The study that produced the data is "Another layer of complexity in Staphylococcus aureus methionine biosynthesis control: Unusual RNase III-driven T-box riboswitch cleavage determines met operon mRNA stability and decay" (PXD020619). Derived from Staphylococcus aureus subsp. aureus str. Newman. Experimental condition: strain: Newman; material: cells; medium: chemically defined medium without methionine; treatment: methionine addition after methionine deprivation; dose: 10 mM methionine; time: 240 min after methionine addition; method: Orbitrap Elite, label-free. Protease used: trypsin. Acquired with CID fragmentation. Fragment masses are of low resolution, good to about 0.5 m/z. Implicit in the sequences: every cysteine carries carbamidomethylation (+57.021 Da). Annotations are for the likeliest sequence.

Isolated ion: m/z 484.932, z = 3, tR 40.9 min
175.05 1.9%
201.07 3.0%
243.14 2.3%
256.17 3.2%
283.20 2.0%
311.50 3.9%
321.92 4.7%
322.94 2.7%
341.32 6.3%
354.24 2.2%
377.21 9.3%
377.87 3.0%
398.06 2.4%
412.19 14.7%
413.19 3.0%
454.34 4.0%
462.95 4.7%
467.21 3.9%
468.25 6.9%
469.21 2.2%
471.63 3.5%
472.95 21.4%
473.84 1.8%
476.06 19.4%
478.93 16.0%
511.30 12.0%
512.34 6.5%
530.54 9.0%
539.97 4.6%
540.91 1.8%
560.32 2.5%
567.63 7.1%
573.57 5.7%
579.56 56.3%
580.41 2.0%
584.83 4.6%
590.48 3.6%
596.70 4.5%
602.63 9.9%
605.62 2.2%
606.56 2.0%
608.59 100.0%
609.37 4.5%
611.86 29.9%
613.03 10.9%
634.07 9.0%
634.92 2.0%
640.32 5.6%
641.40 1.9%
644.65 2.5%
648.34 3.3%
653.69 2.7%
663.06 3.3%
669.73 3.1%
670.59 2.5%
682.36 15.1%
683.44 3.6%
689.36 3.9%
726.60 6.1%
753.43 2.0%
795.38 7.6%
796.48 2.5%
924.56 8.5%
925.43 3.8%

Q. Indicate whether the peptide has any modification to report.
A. No.

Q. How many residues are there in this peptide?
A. Length: 13 residues.

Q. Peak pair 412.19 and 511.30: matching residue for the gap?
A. Gap: 99.11 | Match: valine (V) | Residue mass: 99.07

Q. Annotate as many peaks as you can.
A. y3 +GHK (341.32), y4 +A (412.19), y5 +V (511.30), y6 +E (640.32), y7 +L (753.43), y7^2 (377.21), b6-18 (682.36), b8-18 (924.56), a2 (201.07), precursor-18^3 (478.93), y4 13C (413.19), y6 13C (641.40), b6-18 13C (683.44), b8-18 13C (925.43)

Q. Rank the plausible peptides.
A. EVSRLDLEVAGHK
Confidence: 99%